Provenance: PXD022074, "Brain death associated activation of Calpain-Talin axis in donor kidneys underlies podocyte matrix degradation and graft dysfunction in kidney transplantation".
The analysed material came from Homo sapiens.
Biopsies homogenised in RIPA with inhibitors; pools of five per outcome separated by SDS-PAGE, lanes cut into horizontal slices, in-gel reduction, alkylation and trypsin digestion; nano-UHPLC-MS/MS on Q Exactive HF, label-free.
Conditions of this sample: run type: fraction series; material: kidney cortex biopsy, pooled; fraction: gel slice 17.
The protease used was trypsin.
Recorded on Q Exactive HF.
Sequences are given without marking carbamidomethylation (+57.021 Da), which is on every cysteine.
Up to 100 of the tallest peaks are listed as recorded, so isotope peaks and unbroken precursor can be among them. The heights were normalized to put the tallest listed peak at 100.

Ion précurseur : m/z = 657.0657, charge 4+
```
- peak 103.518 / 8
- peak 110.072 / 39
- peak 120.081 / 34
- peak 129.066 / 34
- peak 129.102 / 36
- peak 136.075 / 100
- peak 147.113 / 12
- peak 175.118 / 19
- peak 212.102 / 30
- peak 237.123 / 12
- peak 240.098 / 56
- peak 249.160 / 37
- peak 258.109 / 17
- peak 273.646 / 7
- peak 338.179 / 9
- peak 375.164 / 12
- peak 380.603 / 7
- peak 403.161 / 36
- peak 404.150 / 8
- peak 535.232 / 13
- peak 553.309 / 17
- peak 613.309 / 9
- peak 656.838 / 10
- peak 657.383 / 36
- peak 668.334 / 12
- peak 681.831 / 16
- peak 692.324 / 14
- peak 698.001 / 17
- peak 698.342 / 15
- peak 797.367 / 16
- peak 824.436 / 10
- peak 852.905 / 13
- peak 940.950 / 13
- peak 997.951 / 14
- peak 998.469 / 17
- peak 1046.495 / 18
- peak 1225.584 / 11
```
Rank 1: EQYIPNEEFLHSDLLEDSKYR [0.99]
Monoisotopic mass: 2624.2395 Da
Cleavages seen: 11 of 20
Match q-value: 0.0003
Measured neutral mass: 2624.234 Da
Residues the ladder does not order: E1-Q2, Y3-I4, E7-L10, S12-L15, S18-K19
Peaks accounted for:
mz,ion
136.075,imm(Y)
240.098,b2-H2O
110.072,imm(H)
403.161,b3-H2O
120.081,imm(F)
212.102,int PN
175.118,y1
1046.495,y17++
258.109,b2
698.001,y17+++
553.309,y4
681.831,y11++
797.367,y6
997.951,y16++
692.324,b11-NH3++
940.950,y15++
668.334,y5
1225.584,y10
613.309,y10++
338.179,y2
404.150,b3-NH3